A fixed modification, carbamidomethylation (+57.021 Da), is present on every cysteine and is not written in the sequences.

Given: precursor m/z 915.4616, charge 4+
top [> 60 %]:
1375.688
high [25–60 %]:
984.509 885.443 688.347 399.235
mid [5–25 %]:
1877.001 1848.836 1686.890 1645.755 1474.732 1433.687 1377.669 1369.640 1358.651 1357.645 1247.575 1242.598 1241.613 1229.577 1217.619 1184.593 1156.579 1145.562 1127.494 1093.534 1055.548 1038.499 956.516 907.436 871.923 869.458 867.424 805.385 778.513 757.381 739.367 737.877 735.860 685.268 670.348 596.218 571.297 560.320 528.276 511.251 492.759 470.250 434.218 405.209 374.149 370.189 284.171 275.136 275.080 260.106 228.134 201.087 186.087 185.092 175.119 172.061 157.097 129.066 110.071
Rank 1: RIEPSSSQVAEGQTLDLNCVVPGQSHAQVTWHK
Certainty: 0.90
Calculated monoisotopic mass: 3657.7958 Da; Explained intensity: 74%; Protein's organism: Homo sapiens; Measured neutral mass: 3657.817 Da; Residues whose order the peaks leave open: R1-E3, P4-S6, D16-N18, C19-V20, P22-Q24, S25-H26, A27-V29, H32-K33
Marked peaks:
mz,ion
284.171,y2 +HK
470.250,y3 +W
571.297,y4 +T
869.458,y7 +AQV
1093.534,y9 +SH
1375.688,y12 +PGQ
688.347,y12++
1474.732,y13 +V
737.877,y13++
867.424,y15++ +CV
1038.499,y18++ +DLN
1145.562,y20++ +TL
399.235,b3 +RIE
670.348,b6 +PSS
757.381,b7 +S
885.443,b8 +Q
984.509,b9 +V
492.759,b9++
1055.548,b10 +A
528.276,b10++
1184.593,b11 +E
1241.613,b12 +G
735.860,b14++ +QT
1358.651,y12-NH3
1229.577,y22-NH3++
739.367,b7-H2O
370.189,b7-H2O++
434.218,b8-H2O++
956.516,a9
157.097,internal PS-CO
185.092,internal PS
186.087,internal GQ
201.087,internal AE
228.134,internal QV
260.106,internal CV
275.080,internal NC
374.149,internal NCV
110.071,imm(H)

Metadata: The origin of the sample is Homo sapiens. Sample details: clinical group: histologically normal; time: adult; material: urinary bladder; extract: basic reversed-phase peptide fractionation; method: basic reversed-phase fractionation, LTQ Orbitrap Elite; fraction: 15. These are HCD spectra.